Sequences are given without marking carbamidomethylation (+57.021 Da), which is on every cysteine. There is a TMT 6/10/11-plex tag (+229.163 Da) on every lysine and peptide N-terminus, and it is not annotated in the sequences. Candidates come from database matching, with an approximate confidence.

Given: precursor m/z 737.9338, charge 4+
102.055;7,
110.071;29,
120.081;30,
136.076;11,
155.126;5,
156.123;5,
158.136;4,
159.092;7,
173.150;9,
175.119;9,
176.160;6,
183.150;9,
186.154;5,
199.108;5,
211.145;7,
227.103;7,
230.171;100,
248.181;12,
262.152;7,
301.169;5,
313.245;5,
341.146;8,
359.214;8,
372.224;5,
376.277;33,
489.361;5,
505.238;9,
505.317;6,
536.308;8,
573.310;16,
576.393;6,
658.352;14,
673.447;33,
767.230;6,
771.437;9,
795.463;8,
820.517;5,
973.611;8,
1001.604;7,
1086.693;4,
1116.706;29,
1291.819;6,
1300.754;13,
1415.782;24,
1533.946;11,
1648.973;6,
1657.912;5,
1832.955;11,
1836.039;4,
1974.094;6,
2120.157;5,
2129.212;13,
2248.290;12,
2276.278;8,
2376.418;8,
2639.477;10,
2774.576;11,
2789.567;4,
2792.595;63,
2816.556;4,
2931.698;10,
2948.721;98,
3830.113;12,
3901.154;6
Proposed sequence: EVDKALADDLEKNFPSLK, probability 99%
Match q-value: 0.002 | Protein: Protein SAAL1 (SAAL1, Q96ER3) | Protein positions: 454-471 | Protein's organism: Homo sapiens | Precursor neutral mass: 2947.706 Da | Residues the ladder does not order: V2-D3, K4-A5, L6-D8, L10-E11, K12-N13
Peak annotations:
- Imm-E, 102.055
- Imm-F, 120.081
- cleaved tag, 230.171
- b1, 359.214
- y1, 376.277
- y2, 489.361
- b3, 573.310
- y3, 576.393
- y4, 673.447
- y5, 820.517
- a5, 973.611
- b5, 1001.604
- y7, 1291.819
- b8, 1300.754
- b9, 1415.782
- y9, 1533.946
- y10, 1648.973
- b11, 1657.912
- b13, 2129.212
- a14, 2248.290
- b14, 2276.278
- y15, 2376.418
- prec, 2948.721

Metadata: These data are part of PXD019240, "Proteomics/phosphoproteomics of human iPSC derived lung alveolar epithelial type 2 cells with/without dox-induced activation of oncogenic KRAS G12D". The sample under study is from Homo sapiens. Sample details: strain: iPSC line with NKX2-1 GFP and SFTPC tdTomato reporters; material: iPSC-derived alveolar epithelial type 2 cells; genotype: doxycycline-inducible KRAS G12D in AAVS1; extract: whole proteome; tmt mix: doxycycline vs vehicle. The digestion used trypsin. Source instrument: Q Exactive HF-X. Note that fragments of known charge are reported as if singly charged.